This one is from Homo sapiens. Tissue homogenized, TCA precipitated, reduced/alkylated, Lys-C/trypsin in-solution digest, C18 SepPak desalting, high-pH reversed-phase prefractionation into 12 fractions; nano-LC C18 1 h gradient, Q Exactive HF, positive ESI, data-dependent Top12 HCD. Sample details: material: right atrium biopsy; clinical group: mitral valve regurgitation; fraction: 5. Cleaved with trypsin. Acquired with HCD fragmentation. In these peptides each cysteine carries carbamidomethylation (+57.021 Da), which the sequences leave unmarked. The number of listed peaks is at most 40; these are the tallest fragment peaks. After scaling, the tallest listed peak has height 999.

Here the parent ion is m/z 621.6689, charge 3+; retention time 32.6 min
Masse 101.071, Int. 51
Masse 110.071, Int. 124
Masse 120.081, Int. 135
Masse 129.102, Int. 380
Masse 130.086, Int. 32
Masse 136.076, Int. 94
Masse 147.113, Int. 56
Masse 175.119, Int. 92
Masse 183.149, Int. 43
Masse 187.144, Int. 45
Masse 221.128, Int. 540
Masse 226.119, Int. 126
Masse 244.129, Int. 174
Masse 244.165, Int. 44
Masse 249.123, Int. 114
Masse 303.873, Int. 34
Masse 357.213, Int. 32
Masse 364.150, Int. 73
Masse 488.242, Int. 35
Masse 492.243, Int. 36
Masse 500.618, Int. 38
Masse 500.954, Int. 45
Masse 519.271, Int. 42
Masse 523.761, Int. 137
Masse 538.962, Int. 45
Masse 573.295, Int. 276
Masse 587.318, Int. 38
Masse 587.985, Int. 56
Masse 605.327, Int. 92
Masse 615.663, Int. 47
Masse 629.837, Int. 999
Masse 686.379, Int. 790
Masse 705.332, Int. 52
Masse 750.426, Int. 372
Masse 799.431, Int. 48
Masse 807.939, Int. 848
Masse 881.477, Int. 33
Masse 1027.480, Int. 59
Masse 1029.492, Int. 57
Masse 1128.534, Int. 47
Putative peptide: TFDKILVANRGEIACR
Confidence: 99%
Alternative assignments: none
Modified residues: only the fixed ones | Chemical formula: C80H135N25O24S | Calculated monoisotopic mass: 1861.9833 Da | Precursor mass error: +0.9 ppm | Matched intensity: 82% | Cleavages seen: 11 of 15 | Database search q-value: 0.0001 | From protein: Propionyl-CoA carboxylase alpha chain, mitochondrial (PCCA, P05165)
Fragment annotation: y1 = 175.119 | y4 = 519.271 | y6 = 705.332 | y8++ = 488.242 | y9++ = 523.761 | y10++ = 573.295 | y11++ = 629.837 | y12++ = 686.379 | y13++ = 750.426 | y13+++ = 500.618 | y14++ = 807.939 | y14+++ = 538.962 | y15++ = 881.477 | y15+++ = 587.985 | b2 = 249.123 | b3 = 364.150 | b4 = 492.243 | b5 = 605.327 | y9-NH3 = 1029.492 | y14-NH3++ = 799.431 | b5-H2O = 587.318 | a2 = 221.128 | precursor-H2O+++ = 615.663 | int(DK) = 244.129 | int(DKI) = 357.213 | imm(F) = 120.081 | y13+++ isotope = 500.954